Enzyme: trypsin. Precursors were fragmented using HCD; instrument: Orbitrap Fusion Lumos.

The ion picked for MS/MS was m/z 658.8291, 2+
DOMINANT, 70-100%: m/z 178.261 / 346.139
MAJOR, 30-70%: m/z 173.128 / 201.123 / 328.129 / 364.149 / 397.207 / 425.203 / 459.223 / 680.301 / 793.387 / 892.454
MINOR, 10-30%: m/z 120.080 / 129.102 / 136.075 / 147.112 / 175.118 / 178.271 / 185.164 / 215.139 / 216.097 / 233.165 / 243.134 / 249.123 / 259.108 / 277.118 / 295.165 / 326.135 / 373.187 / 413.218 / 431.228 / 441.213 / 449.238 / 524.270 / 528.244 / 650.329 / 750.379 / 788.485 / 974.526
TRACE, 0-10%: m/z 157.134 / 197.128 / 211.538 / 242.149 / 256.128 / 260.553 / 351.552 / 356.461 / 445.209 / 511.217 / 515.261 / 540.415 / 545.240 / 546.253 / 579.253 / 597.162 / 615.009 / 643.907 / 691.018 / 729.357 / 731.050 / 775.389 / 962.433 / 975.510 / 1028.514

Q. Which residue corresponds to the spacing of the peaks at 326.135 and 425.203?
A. Gap: 99.068 | Match: valine (V) | Residue mass: 99.068

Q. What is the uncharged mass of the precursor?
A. In daltons, 1315.644, from (m/z − 1.00728) × 2.

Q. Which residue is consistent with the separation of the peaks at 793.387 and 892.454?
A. Gap 99.067: valine (V), residue mass 99.068.

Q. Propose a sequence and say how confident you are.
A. (-17.03)-QVDVVITC(+57.02)TGNK
Posterior probability: 99%

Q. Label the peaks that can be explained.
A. 147.11 y1 +K; 579.25 y5; 680.30 y6 +T; 793.39 y7 +I; 892.45 y8 +V; 326.14 b3 +(-17.03)-QVD; 425.20 b4 +V; 524.27 b5 +V; 129.10 y1-H2O; 397.21 a4

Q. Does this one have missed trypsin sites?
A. None were missed.

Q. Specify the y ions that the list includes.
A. y1, y5, y6, y7 and y8.